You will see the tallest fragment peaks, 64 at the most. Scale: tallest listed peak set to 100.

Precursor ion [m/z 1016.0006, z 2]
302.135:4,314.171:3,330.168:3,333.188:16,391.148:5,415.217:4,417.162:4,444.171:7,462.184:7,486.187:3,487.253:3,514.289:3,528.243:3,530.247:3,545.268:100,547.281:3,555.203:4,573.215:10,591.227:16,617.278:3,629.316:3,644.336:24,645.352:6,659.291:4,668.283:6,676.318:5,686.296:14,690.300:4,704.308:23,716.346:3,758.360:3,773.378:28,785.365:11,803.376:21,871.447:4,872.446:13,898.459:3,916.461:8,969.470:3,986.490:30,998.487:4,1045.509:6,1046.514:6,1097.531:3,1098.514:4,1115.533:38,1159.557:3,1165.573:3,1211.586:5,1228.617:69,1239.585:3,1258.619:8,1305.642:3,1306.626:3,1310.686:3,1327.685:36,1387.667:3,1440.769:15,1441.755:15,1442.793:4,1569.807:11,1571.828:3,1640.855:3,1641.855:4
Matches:
1. SSDTAELVLENVEVPDSAR, confident
Mods: none | Chemical formula: C84H139N23O35 | Theoretical neutral mass: 2029.9804 Da | Precursor mass error: +3.1 ppm | Bond coverage: 13 of 18 | Order not shown by the fragments: S1-D3, P15-D16, S17-R19
Peak annotations:
int(TAE) 302.135
int(AEL) 314.171
y3 333.188
b4 391.148
int(TAEL) 415.217
int(DTAE) 417.162
b5-H2O 444.171
b5 462.184
y5-NH3 528.243
y5 545.268
b6-H2O 573.215
b6 591.227
y6 644.336
a7 676.318
b7-H2O 686.296
b7 704.308
y7 773.378
b8-H2O 785.365
b8 803.376
y16++ 871.447
y8 872.446
b9-H2O 898.459
b9 916.461
y9-NH3 969.470
y9 986.490
b10 1045.509
b10 13C 1046.514
y10-H2O 1097.531
y10-NH3 1098.514
y10 1115.533
b11 1159.557
y11-NH3 1211.586
y11 1228.617
b12 1258.619
y12 1327.685
b13 1387.667
y13 1440.769
y14 1569.807
y15 1640.855
y15 13C 1641.855

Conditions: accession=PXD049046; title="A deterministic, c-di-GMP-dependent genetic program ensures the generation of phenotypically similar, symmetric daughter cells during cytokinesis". Organism(s): Myxococcus xanthus. Experimental condition: material: cells; treatment: biotin 100 µM and cephalexin 35 µg/ml; time: 4 h; medium: 1% CTT liquid medium; extract: streptavidin enrichment of biotinylated proteins, on-bead tryptic digest. Proteolytic enzyme: trypsin. Fragmentation by HCD; spectra measured on Orbitrap Exploris 480.